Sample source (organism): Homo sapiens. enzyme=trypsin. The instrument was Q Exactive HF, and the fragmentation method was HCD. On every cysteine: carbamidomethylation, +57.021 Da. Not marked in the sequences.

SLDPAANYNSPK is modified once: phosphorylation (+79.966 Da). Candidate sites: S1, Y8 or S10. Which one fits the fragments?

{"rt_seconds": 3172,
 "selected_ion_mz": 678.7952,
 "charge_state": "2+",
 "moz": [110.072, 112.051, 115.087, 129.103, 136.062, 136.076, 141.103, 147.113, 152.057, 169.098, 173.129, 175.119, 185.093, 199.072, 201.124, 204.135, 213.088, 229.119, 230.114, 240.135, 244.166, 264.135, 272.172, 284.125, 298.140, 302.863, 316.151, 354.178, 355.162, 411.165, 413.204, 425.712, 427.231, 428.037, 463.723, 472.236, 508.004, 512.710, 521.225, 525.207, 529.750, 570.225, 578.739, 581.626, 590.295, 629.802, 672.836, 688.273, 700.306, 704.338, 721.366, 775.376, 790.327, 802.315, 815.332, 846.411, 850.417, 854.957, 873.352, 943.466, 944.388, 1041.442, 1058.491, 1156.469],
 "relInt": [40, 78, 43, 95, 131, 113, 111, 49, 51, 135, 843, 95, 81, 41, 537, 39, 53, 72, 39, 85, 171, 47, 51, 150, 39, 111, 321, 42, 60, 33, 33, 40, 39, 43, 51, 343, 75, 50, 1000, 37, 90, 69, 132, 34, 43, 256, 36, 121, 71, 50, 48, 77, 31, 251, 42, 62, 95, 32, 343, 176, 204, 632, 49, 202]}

Putting the modification on S10 matches y3 at 411.165 and y4 at 525.207; putting it on Y8 does not. Supporting ion data: b2 at 201.124, y9++ at 521.225 and y9 at 1041.442. Fit: S10, not S1. The site is S10, that is, SLDPAANYNS[+79.9663]PK.

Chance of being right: 99%
Fragment assignments: 147.113 = y1; 244.166 = y2; 411.165 = y3; 525.207 = y4; 688.273 = y5; 802.315 = y6; 873.352 = y7; 944.388 = y8; 1041.442 = y9; 521.225 = y9++; 1156.469 = y10; 578.739 = y10++; 201.124 = b2; 316.151 = b3; 413.204 = b4; 129.103 = y1-H2O; 427.231 = y4-H3PO4; 590.295 = y5-H3PO4; 704.338 = y6-H3PO4; 775.376 = y7-H3PO4; 846.411 = y8-H3PO4; 943.466 = y9-H3PO4; 472.236 = y9-H3PO4++; 512.710 = y9-NH3++; 1058.491 = y10-H3PO4; 529.750 = y10-H3PO4++; 570.225 = y10-NH3++; 298.140 = b3-H2O; 173.129 = a2; 629.802 = prec-H3PO4++; 141.103 = int PA-CO; 169.098 = int PA; 185.093 = int DP-CO; 213.088 = int DP; 229.119 = int LD; 240.135 = int PAA; 284.125 = int DPA; 354.178 = int PAAN; 355.162 = int DPAA; 136.076 = imm. Y